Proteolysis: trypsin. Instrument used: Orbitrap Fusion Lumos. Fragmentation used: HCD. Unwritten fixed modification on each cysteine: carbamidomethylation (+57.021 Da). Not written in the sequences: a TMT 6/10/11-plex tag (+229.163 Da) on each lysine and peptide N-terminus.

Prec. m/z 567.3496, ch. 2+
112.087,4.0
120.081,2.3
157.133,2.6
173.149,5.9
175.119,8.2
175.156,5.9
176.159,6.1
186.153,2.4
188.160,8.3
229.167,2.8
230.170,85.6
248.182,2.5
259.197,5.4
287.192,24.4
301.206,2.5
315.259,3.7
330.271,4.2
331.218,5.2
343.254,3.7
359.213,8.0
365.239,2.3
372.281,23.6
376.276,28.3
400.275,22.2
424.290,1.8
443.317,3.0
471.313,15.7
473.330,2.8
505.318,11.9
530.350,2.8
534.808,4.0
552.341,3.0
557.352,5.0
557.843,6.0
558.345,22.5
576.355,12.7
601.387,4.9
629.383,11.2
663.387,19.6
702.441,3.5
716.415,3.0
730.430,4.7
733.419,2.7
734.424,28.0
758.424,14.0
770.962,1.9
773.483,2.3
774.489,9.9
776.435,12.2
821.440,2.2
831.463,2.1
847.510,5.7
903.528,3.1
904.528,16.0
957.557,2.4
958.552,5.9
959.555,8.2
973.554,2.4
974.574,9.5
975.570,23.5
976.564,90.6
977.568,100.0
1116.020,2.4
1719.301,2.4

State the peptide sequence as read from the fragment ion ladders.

The 2+ precursor at m/z 567.3496 corresponds to a neutral mass of 1132.685 Da.

From the C-terminus, the y series, with water plus one proton (19.018) as its origin:
y1 376.276: +357.258 = K(+229.16)
y2 505.318: +129.042 = E
y3 576.355: +71.037 = A
y4 663.387: +87.032 = S
y5 734.424: +71.037 = A
y6 847.510: +113.086 = L/I
How far from the last y ion to MH+? 286.18 = G with the terminal +229.16

b ladder (N-terminus first), start = proton (1.007):
b1 287.192: +286.185 = G with the terminal +229.16
b2 400.275: +113.083 = L/I
b3 471.313: +71.038 = A
b4 558.345: +87.032 = S
b5 629.383: +71.038 = A
b6 758.424: +129.041 = E
MH+ minus water minus the last b ion: 357.26 = K(+229.16)

For the matched peptide, GIASAEK, the calculated mass is 1132.686 Da. Caveat: nothing in these steps tells L from I.

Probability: 99%
Labelled peaks: 230.170 cleaved tag | 259.197 a1 | 287.192 b1 | 372.281 a2 | 376.276 y1 | 400.275 b2 | 443.317 a3 | 471.313 b3 | 505.318 y2 | 530.350 a4 | 558.345 b4 | 576.355 y3 | 601.387 a5 | 629.383 b5 | 663.387 y4 | 716.415 y5-H2O | 730.430 a6 | 734.424 y5 | 758.424 b6 | 847.510 y6